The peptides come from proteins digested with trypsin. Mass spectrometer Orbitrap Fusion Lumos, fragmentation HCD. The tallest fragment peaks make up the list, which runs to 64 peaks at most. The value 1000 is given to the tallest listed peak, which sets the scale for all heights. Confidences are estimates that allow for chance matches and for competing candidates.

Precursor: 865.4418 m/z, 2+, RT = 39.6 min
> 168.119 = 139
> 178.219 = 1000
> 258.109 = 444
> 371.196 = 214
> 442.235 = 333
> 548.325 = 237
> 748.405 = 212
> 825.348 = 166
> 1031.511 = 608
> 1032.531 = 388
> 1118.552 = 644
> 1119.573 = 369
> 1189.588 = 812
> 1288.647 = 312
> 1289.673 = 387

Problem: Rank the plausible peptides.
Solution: ADALAVASPADAEPLYR
Certainty: high

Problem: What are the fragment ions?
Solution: 258.109: b3; 371.196: b4; 442.235: b5; 548.325: y4; 748.405: y6; 1031.511: y9; 1118.552: y10; 1189.588: y11; 1288.647: y12

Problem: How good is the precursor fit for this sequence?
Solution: The error is +0.5 ppm relative to the theoretical m/z of 865.4414.